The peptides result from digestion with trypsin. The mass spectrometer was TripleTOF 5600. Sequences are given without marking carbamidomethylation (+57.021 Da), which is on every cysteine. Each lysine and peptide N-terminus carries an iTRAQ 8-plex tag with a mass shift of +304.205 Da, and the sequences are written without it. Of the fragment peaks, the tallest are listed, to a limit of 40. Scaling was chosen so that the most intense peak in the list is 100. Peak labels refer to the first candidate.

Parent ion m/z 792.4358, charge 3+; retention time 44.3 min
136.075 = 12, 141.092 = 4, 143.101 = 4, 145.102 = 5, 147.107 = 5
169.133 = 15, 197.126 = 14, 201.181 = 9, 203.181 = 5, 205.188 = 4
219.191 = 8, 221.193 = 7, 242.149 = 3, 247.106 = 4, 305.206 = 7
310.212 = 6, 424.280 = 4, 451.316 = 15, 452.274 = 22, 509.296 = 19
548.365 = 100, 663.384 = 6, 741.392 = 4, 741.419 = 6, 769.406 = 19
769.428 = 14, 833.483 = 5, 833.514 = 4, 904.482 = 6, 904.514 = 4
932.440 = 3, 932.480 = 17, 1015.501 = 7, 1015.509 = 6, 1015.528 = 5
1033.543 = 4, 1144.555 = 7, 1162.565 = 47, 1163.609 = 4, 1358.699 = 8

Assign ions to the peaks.
y1+ 451.316
y2+ 548.365
y5+ 833.514
b1+ 452.274
b2+ 509.296
b4+ 769.428
b5+ 932.480
b6+ 1033.543
b7+ 1162.565
b9+ 1358.699
y10-NH3++ 663.384
b6-H2O+ 1015.528
b7-H2O+ 1144.555
a1+ 424.280
a4+ 741.419
a5+ 904.482
int(PV-CO) 169.133
int(PV) 197.126
int(IAG) 242.149
int(PVI) 310.212
immonium Y 136.075

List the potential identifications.
FGPYYTEPVIAGLDPK
Est. probability: 99%
Competing matches: n/a

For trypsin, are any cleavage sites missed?
It has none.

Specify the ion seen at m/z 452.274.
The peak at m/z 452.274 is b1+: the first residue (F), charge 1+.

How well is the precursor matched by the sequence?
Using the theoretical m/z of 792.4417, one obtains an error of -7.5 ppm.